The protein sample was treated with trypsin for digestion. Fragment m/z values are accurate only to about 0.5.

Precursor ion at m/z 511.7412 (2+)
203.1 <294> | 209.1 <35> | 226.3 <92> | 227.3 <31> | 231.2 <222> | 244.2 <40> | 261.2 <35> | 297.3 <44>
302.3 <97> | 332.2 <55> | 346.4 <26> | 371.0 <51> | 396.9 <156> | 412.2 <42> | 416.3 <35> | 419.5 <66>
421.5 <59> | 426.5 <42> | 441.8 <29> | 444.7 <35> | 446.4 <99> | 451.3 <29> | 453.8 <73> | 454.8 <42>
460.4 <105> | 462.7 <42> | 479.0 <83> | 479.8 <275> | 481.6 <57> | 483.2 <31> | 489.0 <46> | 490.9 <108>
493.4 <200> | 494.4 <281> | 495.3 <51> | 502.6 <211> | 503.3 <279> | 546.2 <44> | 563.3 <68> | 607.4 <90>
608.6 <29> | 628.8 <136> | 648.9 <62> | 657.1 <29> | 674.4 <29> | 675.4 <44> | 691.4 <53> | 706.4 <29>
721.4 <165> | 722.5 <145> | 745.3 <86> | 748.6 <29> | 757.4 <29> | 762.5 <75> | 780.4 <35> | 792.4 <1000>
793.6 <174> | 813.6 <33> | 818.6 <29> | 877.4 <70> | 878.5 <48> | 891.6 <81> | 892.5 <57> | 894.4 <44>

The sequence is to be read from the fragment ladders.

With m/z 511.7412 and charge 2+, the precursor has a neutral mass of 1021.468 Da.

y ladder as read from the C-terminus, with water plus a proton (19.018) as the base:
y2 261.2: +242.2 = a gap that fits E + L/I, or K/Q + N (order open)
y3 332.2: +71.0 = A
y4 460.4: +128.2 = K/Q
y5 607.4: +147.0 = tentatively F, or M(+15.99)
y6 721.4: +114.0 = N
y7 792.4: +71.0 = A
y8 891.6: +99.2 = V
From: last y ion; to: whole peptide (MH+); difference: 130.9 = M

Reading the b ions from the N-terminus, with a proton (1.007) as the start:
b2 231.2: +230.2 = a gap that fits D + D, or E + T, or M + V (order open)
b3 302.3: +71.1 = A
b4 416.3: +114.0 = N
b5 563.3: +147.0 = tentatively F, or M(+15.99)
b6 691.4: +128.1 = K/Q
b7 762.5: +71.1 = A
Last b ion to whole peptide (MH+, less water): 242.0 = a gap that fits E + L/I, or K/Q + N (order open)

Putting the steps together: MVAN(147.0 Da)(K/Q)A(242.2 Da). This is not a full sequence.

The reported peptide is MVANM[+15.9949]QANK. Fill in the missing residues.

147.0 Da is M[+15.9949], whose residues add up to 147.035.
242.2 Da is NK, whose residues add up to 242.138.
Total: 1021.468 Da calculated, 1021.468 Da from the precursor.

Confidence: 99%
Annotation: y2 at 261.2, y3 at 332.2, y4 at 460.4, y5 at 607.4, y6 at 721.4, y7 at 792.4, y7++ at 396.9, y8 at 891.6, y8++ at 446.4, b2 at 231.2, b3 at 302.3, b4 at 416.3, b5 at 563.3, b6 at 691.4, b7 at 762.5, b6-NH3 at 674.4, b7-NH3 at 745.3, a2 at 203.1, y5 isotope at 608.6, y7 isotope at 793.6, y8 isotope at 892.5